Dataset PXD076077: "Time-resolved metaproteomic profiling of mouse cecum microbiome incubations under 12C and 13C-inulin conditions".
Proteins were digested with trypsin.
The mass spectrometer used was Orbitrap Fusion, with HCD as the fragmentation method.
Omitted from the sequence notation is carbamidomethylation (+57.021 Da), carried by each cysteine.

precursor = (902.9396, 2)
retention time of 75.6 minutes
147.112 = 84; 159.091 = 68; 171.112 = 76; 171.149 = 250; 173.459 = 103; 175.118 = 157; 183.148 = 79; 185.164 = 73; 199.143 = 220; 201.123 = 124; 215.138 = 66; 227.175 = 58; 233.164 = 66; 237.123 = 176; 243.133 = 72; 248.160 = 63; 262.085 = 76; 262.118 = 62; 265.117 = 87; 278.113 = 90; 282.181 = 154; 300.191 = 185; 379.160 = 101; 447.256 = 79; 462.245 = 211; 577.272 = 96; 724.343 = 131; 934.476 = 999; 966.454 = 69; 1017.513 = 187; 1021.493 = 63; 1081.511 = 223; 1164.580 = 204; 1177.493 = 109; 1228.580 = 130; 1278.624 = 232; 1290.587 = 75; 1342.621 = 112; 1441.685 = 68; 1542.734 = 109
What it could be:
  VVTYNFM(+15.99)PIFDWTR [confident]
PTMs: oxidation on M7 | Molecular formula: C86H121N19O22S | Monoisotopic mass: 1803.8654 Da | Cleavages seen: 10 of 13 | Measured neutral mass: 1803.865 Da | Order not fixed by the main ion series: P8-I9, W12-T13
Peaks accounted for: imm. W 159.091, a2 171.149, y1 175.118, b2 199.143, int. VT 201.123, int. TY-CO 237.123, int. NF 262.118, int. TY 265.117, int. YN 278.113, b3-H2O 282.181, b3 300.191, int. TYN 379.160, y3 462.245, y4 577.272, y5 724.343, y7 934.476, y8-CH4SO 1017.513, y8 1081.511, y9-CH4SO 1164.580, y9 1228.580, y10-CH4SO 1278.624, y10 1342.621, y11-CH4SO 1441.685, y12-CH4SO 1542.734